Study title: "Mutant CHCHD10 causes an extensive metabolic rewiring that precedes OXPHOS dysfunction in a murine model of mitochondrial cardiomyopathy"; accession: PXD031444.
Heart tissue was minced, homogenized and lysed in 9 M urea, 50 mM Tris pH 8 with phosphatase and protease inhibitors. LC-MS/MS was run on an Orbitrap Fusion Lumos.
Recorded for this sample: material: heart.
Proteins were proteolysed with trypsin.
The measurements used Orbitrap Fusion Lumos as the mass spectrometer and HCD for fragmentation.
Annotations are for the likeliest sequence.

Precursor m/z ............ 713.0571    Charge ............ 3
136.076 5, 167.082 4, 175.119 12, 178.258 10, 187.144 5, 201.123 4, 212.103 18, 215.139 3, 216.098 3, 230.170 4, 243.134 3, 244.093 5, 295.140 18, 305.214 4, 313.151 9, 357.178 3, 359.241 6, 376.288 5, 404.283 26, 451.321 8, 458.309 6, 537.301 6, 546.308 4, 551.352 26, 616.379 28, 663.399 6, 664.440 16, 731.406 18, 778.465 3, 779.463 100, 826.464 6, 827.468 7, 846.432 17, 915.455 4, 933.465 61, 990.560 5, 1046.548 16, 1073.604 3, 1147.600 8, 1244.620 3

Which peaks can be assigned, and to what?
175.119 -> y1 | 187.144 -> internal TL-CO | 201.123 -> internal LS | 212.103 -> internal PN | 215.139 -> internal TL | 216.098 -> internal NT | 295.140 -> internal PNT-H2O | 305.214 -> cleaved tag | 313.151 -> internal PNT | 359.241 -> y3 | 376.288 -> a1 | 404.283 -> b1 | 458.309 -> y4 | 551.352 -> b2 | 616.379 -> y6 | 664.440 -> b3 | 731.406 -> y7 | 779.463 -> b4 | 846.432 -> y8 | 915.455 -> y9-H2O | 933.465 -> y9 | 990.560 -> b6 | 1046.548 -> y10 | 1073.604 -> b7-H2O | 1147.600 -> y11 | 1244.620 -> y12-NH3

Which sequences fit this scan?
(+304.21)-VFLDPNTLSDDGTVALR (confidence 0.99)

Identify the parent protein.
Prolyl endopeptidase (Prep, Q9QUR6), residues 112 to 128.